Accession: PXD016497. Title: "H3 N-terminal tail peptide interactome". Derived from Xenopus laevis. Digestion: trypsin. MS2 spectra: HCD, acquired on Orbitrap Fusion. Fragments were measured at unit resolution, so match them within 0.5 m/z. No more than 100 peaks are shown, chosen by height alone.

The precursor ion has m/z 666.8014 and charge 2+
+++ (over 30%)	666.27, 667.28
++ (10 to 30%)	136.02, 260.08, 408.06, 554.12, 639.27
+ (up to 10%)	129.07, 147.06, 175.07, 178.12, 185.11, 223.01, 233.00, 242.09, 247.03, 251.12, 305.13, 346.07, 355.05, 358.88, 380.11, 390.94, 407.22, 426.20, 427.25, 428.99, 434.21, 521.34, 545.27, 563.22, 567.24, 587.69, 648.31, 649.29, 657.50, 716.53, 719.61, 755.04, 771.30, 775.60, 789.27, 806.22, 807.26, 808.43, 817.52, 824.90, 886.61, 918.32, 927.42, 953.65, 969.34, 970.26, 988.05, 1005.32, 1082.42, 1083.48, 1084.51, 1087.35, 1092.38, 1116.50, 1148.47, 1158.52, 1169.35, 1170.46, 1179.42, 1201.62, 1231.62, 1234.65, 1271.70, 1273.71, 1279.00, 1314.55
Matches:
* YSLYNEEESAK [0.99]
Precursor error: +0.1 ppm
Explained intensity: 20%
Bond coverage: 7 of 10
Peaks accounted for: y1 +K = 147.06 | y3 +SA = 305.13 | y4 +E = 434.21 | y5 +E = 563.22 | y7 +NE = 806.22 | y8 +Y = 969.34 | y9 +L = 1082.42 | b2 +YS = 251.12 | y1-H2O = 129.07 | y5-H2O = 545.27 | y7-NH3 = 789.27 | b2-H2O = 233.00 | b3-H2O = 346.07 | a2 = 223.01 | a9 = 1087.35 | a10 = 1158.52 | y7 M+1 = 807.26 | y8 M+1 = 970.26 | y9 M+1 = 1083.48